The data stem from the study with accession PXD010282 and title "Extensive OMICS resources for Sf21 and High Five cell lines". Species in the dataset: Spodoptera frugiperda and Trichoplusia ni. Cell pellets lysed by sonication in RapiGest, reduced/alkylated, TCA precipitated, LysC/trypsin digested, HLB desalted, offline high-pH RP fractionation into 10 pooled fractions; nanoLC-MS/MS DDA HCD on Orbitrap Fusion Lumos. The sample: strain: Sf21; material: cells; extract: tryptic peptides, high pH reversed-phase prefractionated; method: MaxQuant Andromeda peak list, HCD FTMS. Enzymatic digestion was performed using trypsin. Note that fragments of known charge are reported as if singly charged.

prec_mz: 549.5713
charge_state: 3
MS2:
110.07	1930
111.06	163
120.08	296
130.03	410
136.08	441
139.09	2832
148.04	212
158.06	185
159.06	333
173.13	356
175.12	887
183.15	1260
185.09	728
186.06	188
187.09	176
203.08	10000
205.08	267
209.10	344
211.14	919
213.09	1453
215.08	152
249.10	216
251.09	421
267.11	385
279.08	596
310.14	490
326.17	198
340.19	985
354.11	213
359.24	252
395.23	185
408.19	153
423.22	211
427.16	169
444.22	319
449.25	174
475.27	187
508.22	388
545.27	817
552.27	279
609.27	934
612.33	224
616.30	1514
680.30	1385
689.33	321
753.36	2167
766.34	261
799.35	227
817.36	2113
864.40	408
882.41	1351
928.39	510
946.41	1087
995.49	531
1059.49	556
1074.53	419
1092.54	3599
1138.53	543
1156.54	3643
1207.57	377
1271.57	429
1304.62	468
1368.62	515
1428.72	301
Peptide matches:
* M(ox)MPDPLEHATGM(ox)ER 75%
* MM(ox)PDPLEHATGM(ox)ER 20%
Peak annotations, assuming the first: 1156.54: y10, 1092.54: y10-CH4SO, 753.36: y7-CH4SO, 817.36: y7, 110.07: imm. H, 616.30: y6-CH4SO, 680.30: y6, 882.41: y8-CH4SO, 946.41: y8, 340.19: int(PLE), 609.27: y5, 175.12: y1, 545.27: y5-CH4SO, 279.08: b2, 1059.49: y9, 1138.53: y10-H2O, 995.49: y9-CH4SO, 1368.62: y12, 928.39: y8-H2O, 310.14: int(PDP), 1304.62: y12-CH4SO, 1271.57: y11, 251.09: a2, 508.22: y4, 1207.57: y11-CH4SO, 689.33: int(PDPLEH), 444.22: y4-CH4SO, 552.27: int(PDPLE), 766.34: b7-CH4SO, 799.35: y7-H2O, 423.22: int(PDPL), 326.17: int(DPL), 427.16: b4-CH4SO, 215.08: b2-CH4SO